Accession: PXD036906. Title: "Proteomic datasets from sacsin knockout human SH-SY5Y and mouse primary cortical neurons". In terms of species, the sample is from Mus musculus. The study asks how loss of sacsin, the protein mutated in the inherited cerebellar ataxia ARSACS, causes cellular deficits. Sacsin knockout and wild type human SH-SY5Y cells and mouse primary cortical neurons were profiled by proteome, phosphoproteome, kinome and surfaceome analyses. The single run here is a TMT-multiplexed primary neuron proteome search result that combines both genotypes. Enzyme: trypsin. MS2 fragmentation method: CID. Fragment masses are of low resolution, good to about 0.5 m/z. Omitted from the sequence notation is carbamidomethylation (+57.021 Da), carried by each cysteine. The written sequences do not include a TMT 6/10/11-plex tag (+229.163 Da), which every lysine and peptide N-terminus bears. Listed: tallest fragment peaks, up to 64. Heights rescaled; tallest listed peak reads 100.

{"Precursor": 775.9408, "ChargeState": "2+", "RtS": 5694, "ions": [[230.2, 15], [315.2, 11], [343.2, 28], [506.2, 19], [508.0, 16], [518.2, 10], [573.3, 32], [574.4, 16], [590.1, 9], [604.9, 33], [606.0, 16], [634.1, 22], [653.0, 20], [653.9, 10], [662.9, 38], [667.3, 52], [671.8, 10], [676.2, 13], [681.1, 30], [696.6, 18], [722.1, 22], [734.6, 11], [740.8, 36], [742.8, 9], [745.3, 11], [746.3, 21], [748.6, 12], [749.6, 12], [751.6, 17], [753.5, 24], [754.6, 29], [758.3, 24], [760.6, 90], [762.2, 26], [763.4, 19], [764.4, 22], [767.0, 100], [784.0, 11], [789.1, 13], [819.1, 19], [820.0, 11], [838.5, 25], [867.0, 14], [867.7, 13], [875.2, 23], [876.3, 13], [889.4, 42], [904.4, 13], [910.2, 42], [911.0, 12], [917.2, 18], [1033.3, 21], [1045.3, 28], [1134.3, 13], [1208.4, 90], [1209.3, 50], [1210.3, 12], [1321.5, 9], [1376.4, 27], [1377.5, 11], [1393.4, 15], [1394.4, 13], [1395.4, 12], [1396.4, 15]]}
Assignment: IYQQLSATLER
ID confidence: secure
Modified residues: only the fixed ones
Formula: C66[13C]4H116N17[15N]O21
Monoisotopic mass: 1549.8667 Da
Mass error: +0.2 ppm
Matched intensity: 35%
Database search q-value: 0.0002
Precursor neutral mass: 1549.867 Da
Annotation:
ion	m/z
y6+	676.2
y7+ +L	789.1
y8+ +Q	917.2
y9+ +Q	1045.3
y10+ +Y	1208.4
y10++	604.9
b2+ +IY	506.2
b3+ +Q	634.1
b4+ +Q	762.2
b5+ +L	875.2
b7+ +SA	1033.3
b8+ +T	1134.3
b10+ +LE	1376.4
prec-H2O++	767.0
b5+ 13C	876.3
y10+ 13C	1209.3
b10+ 13C	1377.5